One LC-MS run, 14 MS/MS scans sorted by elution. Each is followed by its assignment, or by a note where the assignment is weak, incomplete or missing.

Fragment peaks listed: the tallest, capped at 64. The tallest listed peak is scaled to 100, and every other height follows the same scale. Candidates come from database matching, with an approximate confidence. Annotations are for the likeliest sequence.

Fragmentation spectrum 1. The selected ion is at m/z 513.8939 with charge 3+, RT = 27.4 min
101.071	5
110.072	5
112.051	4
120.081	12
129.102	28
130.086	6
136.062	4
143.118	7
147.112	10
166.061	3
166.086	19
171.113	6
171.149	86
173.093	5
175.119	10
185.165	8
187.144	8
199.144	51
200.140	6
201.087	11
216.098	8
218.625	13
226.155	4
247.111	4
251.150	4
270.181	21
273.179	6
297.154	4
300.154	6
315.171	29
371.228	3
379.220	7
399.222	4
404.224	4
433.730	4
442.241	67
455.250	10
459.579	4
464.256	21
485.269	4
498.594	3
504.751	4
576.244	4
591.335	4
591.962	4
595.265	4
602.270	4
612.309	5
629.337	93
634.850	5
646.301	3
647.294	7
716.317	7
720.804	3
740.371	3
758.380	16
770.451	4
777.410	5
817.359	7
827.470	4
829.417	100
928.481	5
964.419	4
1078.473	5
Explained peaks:
y1 +K: 147.112
y3 +H[Carbamidomethyl]T: 442.241
y4 +C[Carbamidomethyl]: 602.270
y5 +N: 716.317
y6 +T: 817.359
y7 +F: 964.419
y8 +N: 1078.473
y11++ +M[Oxidation]SQ: 720.804
b2 +VM[Oxidation]: 247.111
b5 +SQN: 576.244
y1-H2O: 129.102
y1-NH3: 130.086
imm. Q: 101.071
imm. H: 110.072
imm. F: 120.081
Plausible peptides:
#1 VM[Oxidation]SQNFTNC[Carbamidomethyl]H[Carbamidomethyl]TK: likely, 75%
#2 something else: unlikely, 25%
Neutral mass: 1538.660 Da

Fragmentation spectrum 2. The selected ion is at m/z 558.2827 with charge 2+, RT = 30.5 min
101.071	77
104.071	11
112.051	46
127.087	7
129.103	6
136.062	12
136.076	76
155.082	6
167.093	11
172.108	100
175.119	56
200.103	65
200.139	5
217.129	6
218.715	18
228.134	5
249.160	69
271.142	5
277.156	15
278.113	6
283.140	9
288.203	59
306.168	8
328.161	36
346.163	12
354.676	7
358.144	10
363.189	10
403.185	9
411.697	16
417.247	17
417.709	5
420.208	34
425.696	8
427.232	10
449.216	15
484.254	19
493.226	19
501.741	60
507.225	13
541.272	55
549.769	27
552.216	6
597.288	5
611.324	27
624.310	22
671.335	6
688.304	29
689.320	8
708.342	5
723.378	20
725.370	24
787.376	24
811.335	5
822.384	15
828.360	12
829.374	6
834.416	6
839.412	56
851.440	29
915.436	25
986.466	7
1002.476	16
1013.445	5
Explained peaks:
y1 +R: 175.119
y2 +I: 288.203
y3 +E: 417.247
y4 +H[Carbamidomethyl]: 611.324
y4++: 306.168
y5 +N: 725.370
y5++: 363.189
y6 +N: 839.412
y6++: 420.208
y7 +Y: 1002.476
y7++: 501.741
b2 +LY: 277.156
b6: 828.360
y5-NH3: 708.342
y5-NH3++: 354.676
y6-NH3: 822.384
y6-NH3++: 411.697
y7-NH3++: 493.226
b6-NH3: 811.335
a2: 249.160
precursor-NH3++: 549.769
internal YN: 278.113
internal NNH[Carbamidomethyl]E: 552.216
imm. Y: 136.076
Plausible peptides:
#1 LYNNH[Carbamidomethyl]EIR: probable, 90%
Theoretical neutral mass: 1114.5520 Da
Precursor error: -1.0 ppm
Neutral mass: 1114.551 Da
Stretches of unproven order: none

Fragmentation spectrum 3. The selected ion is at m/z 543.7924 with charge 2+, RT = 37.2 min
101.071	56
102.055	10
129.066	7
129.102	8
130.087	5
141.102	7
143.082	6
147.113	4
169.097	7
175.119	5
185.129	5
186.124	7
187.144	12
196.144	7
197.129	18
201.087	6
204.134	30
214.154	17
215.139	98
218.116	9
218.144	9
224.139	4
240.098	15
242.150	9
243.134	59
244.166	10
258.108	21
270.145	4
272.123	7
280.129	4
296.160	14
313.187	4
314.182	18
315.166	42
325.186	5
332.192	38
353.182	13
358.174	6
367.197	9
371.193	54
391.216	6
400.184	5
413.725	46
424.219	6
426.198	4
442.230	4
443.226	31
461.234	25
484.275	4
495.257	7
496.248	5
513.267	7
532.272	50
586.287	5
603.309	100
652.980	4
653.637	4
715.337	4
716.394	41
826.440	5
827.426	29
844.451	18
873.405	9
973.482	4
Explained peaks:
y1 +K[Carbamidomethyl]: 204.134
y2 +Q: 332.192
y3 +E: 461.234
y4 +A: 532.272
y5 +A: 603.309
y6 +I: 716.394
y7 +Q: 844.451
b2 +LE: 243.134
b3 +Q: 371.193
b4 +I: 484.275
y1-H2O: 186.124
y2-H2O: 314.182
y2-NH3: 315.166
y3-H2O: 443.226
y5-NH3: 586.287
y7-H2O: 826.440
y7-NH3: 827.426
y7-H2O++: 413.725
b3-H2O: 353.182
a2: 215.139
internal AA: 143.082
internal IA: 185.129
internal AE: 201.087
internal QI-CO: 214.154
internal EQ-H2O: 240.098
internal QI: 242.150
internal EQ: 258.108
internal AAE: 272.123
internal QIA: 313.187
internal AAEQ: 400.184
internal EQIA: 442.230
imm. Q: 101.071
imm. E: 102.055
Plausible peptides:
#1 LEQIAAEQK[Carbamidomethyl]: unlikely, 30%
#2 something else: likely, 70%
Neutral mass: 1085.570 Da

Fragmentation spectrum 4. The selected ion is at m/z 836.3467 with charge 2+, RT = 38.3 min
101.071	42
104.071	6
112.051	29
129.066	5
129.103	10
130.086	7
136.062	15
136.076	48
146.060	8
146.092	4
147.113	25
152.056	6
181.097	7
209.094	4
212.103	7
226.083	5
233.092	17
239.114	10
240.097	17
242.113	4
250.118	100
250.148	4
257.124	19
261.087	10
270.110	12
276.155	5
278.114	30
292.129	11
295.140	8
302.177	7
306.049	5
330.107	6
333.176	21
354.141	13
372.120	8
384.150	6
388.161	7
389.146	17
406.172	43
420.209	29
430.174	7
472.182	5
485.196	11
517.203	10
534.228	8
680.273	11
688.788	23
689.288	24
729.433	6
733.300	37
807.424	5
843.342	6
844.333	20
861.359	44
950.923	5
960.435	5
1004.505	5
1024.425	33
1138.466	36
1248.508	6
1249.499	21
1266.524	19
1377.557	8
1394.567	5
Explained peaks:
y1 +K: 147.113
y2 +E: 276.155
y3 +G: 333.176
y4 +S: 420.209
y7 +N[Ammonia-loss]SE: 733.300
y8 +Q: 861.359
y9 +Y: 1024.425
y10 +N: 1138.466
y11 +Q: 1266.524
b2 +NY: 278.114
b3 +Q: 406.172
b4 +Q: 534.228
y1-H2O: 129.103
y1-NH3: 130.086
y8-H2O: 843.342
y8-NH3: 844.333
y11-H2O: 1248.508
y11-NH3: 1249.499
y12-NH3: 1377.557
y12-H2O++: 688.788
y12-NH3++: 689.288
b2-NH3: 261.087
b3-H2O: 388.161
b3-NH3: 389.146
b4-NH3: 517.203
a2: 250.118
internal QN[Ammonia-loss]: 226.083
internal QQ: 257.124
internal YQ: 292.129
imm. Q: 101.071
imm. Y: 136.076
Plausible peptides:
#1 NYQQNYQN[Ammonia-loss]SESGEK: likely, 70%
#2 something else: unlikely, 30%
Neutral mass: 1670.679 Da

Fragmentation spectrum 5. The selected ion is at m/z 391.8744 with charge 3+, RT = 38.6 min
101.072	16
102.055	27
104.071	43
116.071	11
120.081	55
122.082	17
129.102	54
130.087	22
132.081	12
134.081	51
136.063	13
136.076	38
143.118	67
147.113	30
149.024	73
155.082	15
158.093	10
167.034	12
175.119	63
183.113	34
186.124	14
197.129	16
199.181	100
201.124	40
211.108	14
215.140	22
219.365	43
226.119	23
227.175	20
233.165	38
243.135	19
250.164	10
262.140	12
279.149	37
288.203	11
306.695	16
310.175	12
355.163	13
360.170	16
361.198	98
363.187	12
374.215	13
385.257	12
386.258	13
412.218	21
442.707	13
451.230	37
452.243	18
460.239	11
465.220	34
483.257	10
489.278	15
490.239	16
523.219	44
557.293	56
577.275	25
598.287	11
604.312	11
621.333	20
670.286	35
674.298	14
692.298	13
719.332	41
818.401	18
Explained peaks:
y1 +K: 147.113
y3 +E[Carbamidomethyl]R: 489.278
y5 +DD: 719.332
y5++: 360.170
y6 +V: 818.401
b2 +LI: 227.175
y1-H2O: 129.102
y1-NH3: 130.087
y7-H2O++: 465.220
a2: 199.181
imm. E: 102.055
Plausible peptides:
#1 LIEVDDE[Carbamidomethyl]RK: likely, 70%
#2 something else: unlikely, 30%
Neutral mass: 1172.601 Da

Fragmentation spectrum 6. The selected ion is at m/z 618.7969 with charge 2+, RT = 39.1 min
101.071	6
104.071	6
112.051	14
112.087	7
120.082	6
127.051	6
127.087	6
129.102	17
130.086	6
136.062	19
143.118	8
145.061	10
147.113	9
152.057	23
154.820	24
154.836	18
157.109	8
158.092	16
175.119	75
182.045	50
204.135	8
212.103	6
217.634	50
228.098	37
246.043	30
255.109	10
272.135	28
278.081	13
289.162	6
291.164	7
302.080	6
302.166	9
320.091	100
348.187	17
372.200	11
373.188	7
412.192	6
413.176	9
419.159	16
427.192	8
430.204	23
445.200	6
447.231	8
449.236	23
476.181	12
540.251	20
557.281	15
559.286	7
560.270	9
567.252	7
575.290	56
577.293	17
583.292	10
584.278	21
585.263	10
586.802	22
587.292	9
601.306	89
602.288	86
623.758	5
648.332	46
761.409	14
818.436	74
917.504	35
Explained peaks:
y1 +K: 147.113
y2 +G: 204.135
y3 +S: 291.164
y4 +G: 348.187
y5 +T: 449.236
y6 +Q: 577.293
y7 +A: 648.332
y8 +I: 761.409
y9 +G: 818.436
y10 +V: 917.504
b2 +[Carbamidomethyl]-DM[Oxidation]: 320.091
b3 +V: 419.159
b4 +G: 476.181
y1-H2O: 129.102
y1-NH3: 130.086
y6-H2O: 559.286
y6-NH3: 560.270
b2-H2O: 302.080
a1: 145.061
precursor-CH4SO++: 586.802
imm. Q: 101.071
Plausible peptides:
#1 [Carbamidomethyl]-DM[Oxidation]VGIAQTGSGK: possible, 60%
#2 D[Carbamidomethyl]M[Oxidation]VGIAQTGSGK: unlikely, 30%
Neutral mass: 1235.579 Da

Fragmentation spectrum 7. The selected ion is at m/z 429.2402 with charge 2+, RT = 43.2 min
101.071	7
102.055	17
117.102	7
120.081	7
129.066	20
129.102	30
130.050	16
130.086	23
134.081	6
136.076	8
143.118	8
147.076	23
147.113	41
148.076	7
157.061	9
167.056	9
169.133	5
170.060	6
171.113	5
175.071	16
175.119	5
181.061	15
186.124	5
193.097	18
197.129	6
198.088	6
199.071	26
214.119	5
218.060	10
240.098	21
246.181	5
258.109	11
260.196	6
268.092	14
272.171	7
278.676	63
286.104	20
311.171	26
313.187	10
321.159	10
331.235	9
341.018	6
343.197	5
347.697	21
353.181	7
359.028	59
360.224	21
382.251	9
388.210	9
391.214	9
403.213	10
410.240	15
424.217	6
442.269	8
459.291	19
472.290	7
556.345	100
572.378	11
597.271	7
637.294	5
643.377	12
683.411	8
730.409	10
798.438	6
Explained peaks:
y1 +K: 147.113
y2 +I: 260.196
y3 +A: 331.235
y4 +Q: 459.291
y5 +L: 572.378
y6 +E[Dehydrated]: 683.411
b2 +SS: 175.071
b3 +E[Dehydrated]: 286.104
y1-H2O: 129.102
y1-NH3: 130.086
y4-NH3: 442.269
b2-H2O: 157.061
b3-H2O: 268.092
a2: 147.076
a3: 258.109
internal LQA: 313.187
internal E[Dehydrated]LQ: 353.181
internal E[Dehydrated]LQA: 424.217
imm. Q: 101.071
Plausible peptides:
#1 SSE[Dehydrated]LQAIK: probable, 85%
#2 something else: unlikely, 15%
Theoretical neutral mass: 856.4654 Da
Precursor error: +0.5 ppm
Neutral mass: 856.466 Da
Stretches of unproven order: none

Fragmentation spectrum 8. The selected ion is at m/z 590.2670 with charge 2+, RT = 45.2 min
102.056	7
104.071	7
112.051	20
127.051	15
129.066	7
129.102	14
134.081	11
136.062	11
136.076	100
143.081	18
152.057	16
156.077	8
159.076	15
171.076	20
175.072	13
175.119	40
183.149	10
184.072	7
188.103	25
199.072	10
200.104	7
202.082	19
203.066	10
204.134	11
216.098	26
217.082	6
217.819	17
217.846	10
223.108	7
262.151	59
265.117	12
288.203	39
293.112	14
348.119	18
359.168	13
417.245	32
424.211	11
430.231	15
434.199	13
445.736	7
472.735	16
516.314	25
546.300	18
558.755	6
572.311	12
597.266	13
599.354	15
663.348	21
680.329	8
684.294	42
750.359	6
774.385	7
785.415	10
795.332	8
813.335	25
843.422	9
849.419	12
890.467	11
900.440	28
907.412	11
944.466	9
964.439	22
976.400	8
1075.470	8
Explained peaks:
y1 +R: 175.119
y2 +L: 288.203
y3 +E: 417.245
y4 +V: 516.314
y5 +M[Oxidation]: 663.348
y6 +E[Carbamidomethyl]: 849.419
y7 +D: 964.439
b2 +NT: 216.098
y5-CH4SO: 599.354
y6-CH4SO: 785.415
y7-CH4SO: 900.440
b2-NH3: 199.072
a2: 188.103
imm. E: 102.056
Plausible peptides:
#1 NTDE[Carbamidomethyl]M[Oxidation]VELR: possible, 60%
#2 NTD[Carbamidomethyl]EM[Oxidation]VELR: unlikely, 15%
#3 something else: unlikely, 25%
Neutral mass: 1178.519 Da

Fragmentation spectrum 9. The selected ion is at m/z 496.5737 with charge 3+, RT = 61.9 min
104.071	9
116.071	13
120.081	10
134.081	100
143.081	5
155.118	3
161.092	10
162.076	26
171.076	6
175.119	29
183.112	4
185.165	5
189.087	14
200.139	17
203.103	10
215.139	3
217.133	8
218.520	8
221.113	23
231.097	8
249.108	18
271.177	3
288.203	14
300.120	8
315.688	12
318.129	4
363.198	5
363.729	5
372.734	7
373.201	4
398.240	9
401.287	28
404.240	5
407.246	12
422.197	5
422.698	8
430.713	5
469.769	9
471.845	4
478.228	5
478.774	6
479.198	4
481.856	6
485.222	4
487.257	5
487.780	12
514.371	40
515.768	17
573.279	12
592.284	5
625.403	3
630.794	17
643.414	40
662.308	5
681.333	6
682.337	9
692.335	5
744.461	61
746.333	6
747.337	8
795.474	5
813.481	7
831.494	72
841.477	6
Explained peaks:
y1 +R: 175.119
y2 +L: 288.203
y4++ +E[Carbamidomethyl]R: 315.688
y5++ +D: 373.201
y6++ +D: 430.713
y7++ +I: 487.257
y8++ +G: 515.768
y9++ +D: 573.279
y10++ +D: 630.794
y2-NH3: 271.177
y6-NH3++: 422.197
a2: 200.139
Plausible peptides:
#1 NLDDGIDDE[Carbamidomethyl]RLR: likely, 70%
#2 something else: unlikely, 30%
Neutral mass: 1486.699 Da

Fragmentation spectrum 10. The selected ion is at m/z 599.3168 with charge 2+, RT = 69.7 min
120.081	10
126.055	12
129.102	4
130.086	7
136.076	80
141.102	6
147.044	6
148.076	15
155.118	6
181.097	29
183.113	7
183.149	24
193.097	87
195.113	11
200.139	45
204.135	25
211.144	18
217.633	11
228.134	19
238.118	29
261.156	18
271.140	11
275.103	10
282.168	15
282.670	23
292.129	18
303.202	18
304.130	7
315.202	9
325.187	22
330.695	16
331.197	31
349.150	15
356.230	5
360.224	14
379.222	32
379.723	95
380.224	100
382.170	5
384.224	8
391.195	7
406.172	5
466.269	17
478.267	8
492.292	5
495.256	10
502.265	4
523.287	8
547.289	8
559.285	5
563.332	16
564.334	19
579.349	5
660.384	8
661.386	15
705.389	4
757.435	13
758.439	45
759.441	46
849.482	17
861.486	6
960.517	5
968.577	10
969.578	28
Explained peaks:
y2 +KN: 261.156
y3 +V: 360.224
y4 +Y: 523.287
y7 +VNL: 849.482
b2 +YQ: 292.129
b3 +G: 349.150
b2-NH3: 275.103
imm. Y: 136.076
Plausible peptides:
#1 YQGVNLYVKN: likely, 70%
#2 something else: unlikely, 30%
Neutral mass: 1196.619 Da

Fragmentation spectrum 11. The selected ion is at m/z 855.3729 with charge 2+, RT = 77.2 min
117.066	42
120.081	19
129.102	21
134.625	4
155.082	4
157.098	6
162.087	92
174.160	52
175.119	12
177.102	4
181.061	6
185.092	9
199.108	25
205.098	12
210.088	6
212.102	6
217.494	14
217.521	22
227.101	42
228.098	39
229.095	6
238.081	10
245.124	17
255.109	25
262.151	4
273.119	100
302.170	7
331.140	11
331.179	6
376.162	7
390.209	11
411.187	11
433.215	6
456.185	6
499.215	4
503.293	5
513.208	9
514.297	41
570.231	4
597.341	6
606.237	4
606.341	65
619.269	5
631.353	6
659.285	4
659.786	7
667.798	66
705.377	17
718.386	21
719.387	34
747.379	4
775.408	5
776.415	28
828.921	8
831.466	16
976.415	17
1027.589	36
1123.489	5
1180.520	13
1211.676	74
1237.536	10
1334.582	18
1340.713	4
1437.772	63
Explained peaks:
y1 +R: 175.119
y2 +S: 262.151
y4 +GN: 433.215
y10: 976.415
y11 +F: 1123.489
y12 +G: 1180.520
y13 +G: 1237.536
y13++: 619.269
y14 +P: 1334.582
y14++: 667.798
b2 +FG: 205.098
b4 +GN: 376.162
y2-NH3: 245.124
y14-NH3++: 659.285
b5-NH3: 456.185
b6-NH3: 513.208
b7-NH3: 570.231
a2: 177.102
imm. F: 120.081
Plausible peptides:
#1 FGGNPGGFGN[Ammonia-loss]QGGFGNSR: possible, 50%
#2 FGGNPGGFGNQ[Ammonia-loss]GGFGNSR: unlikely, 15%
#3 something else: unlikely, 35%
Neutral mass: 1708.731 Da

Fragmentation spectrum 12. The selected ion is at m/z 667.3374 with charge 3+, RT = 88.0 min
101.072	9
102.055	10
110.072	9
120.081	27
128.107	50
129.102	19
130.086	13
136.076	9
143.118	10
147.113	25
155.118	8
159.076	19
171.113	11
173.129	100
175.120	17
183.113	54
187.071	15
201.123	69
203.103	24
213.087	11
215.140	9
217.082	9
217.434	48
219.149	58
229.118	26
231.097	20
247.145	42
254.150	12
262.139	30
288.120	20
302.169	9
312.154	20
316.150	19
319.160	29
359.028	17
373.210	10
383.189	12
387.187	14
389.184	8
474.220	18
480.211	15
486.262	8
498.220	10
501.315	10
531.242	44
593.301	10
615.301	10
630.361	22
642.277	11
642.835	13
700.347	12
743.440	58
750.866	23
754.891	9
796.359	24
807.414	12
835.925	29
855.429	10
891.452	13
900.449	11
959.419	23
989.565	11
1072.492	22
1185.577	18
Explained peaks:
y1 +K: 147.113
y2 +D: 262.139
y4 +PD[Carbamidomethyl]: 531.242
y6 +HQ: 796.359
y7 +Y: 959.419
y7++: 480.211
y8 +L: 1072.492
y9 +I: 1185.577
y9++: 593.301
y10++ +V: 642.835
y11++ +D: 700.347
y12++ +T: 750.866
y13++ +L: 807.414
y14++ +G: 835.925
y15++ +E: 900.449
b2 +VT: 201.123
b4 +EG: 387.187
y1-H2O: 129.102
y1-NH3: 130.086
y5-NH3: 642.277
y15-H2O++: 891.452
b2-H2O: 183.113
b3-H2O: 312.154
a2: 173.129
a3: 302.169
internal GL-CO: 143.118
internal EG-CO: 159.076
internal GL: 171.113
internal EG: 187.071
internal TE-CO: 203.103
internal TE-H2O: 213.087
internal LT: 215.140
internal TD: 217.082
internal TE: 231.097
internal TEG: 288.120
internal TDV: 316.150
imm. Q: 101.072
imm. E: 102.055
imm. H: 110.072
imm. Y: 136.076
Plausible peptides:
#1 VTEGLTDVILYHQPD[Carbamidomethyl]DK: unlikely, 30%
#2 VTEGLTDVILYHQPDD[Carbamidomethyl]K: unlikely, 25%
#3 VTEGLTDVILYH[Carbamidomethyl]QPDDK: unlikely, 15%
#4 something else: unlikely, 30%
Neutral mass: 1998.990 Da

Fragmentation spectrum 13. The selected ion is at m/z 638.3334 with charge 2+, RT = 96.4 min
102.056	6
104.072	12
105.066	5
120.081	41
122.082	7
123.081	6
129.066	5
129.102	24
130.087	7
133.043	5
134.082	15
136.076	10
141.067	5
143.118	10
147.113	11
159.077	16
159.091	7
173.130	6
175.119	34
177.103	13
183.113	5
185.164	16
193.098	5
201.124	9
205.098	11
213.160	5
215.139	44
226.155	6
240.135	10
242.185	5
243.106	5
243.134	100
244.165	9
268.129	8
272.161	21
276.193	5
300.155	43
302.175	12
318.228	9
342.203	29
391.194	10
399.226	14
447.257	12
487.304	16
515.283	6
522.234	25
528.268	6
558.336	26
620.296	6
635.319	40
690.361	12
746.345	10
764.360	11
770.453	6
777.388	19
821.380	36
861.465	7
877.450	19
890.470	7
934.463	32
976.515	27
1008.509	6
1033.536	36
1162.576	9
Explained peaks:
y1 +R: 175.119
y3 +TD: 391.194
y4 +M: 522.234
y5 +I: 635.319
y6 +E[Carbamidomethyl]: 821.380
y7 +I: 934.463
y8 +V: 1033.536
y9 +E: 1162.576
b2 +IE: 243.134
b3 +V: 342.203
a2: 215.139
internal VIE[Carbamidomethyl]: 399.226
internal EVIE[Carbamidomethyl]: 528.268
imm. E: 102.056
Plausible peptides:
#1 IEVIE[Carbamidomethyl]IMTDR: possible, 55%
#2 IE[Carbamidomethyl]VIEIMTDR: unlikely, 15%
#3 something else: unlikely, 30%
Neutral mass: 1274.652 Da

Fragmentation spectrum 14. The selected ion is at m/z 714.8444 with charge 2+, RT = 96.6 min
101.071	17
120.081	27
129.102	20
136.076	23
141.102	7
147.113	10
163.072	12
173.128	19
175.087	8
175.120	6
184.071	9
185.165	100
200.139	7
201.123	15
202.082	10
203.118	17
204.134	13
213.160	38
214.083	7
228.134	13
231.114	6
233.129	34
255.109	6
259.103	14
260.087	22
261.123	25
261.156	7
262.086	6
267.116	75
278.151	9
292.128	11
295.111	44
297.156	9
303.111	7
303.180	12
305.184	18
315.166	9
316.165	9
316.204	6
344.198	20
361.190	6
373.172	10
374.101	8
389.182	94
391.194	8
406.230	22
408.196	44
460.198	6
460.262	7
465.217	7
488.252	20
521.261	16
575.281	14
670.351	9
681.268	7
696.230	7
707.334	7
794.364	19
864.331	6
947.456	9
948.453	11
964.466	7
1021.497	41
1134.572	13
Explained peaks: no ion series assigned
Plausible peptides: none found
Neutral mass: 1427.674 Da

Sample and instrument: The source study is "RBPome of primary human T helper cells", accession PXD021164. The material is from Homo sapiens. The study maps RNA-binding proteins (the RBPome) of primary T helper cells by UV crosslinking followed by oligo-dT RNA interactome capture and orthogonal organic phase separation. This human RNA interactome capture subset compares UV-crosslinked with non-crosslinked CD4+ T cell blasts cultured under TH0 conditions from separate donors, plus one induced regulatory T cell sample. Recorded for this sample: material: CD4+ T helper cells (TH0 culture); treatment: UV crosslinking; extract: oligo-dT RNA interactome capture eluate, RNase treated. Protein cleavage by trypsin. MS2 spectra: HCD, acquired on Q Exactive HF.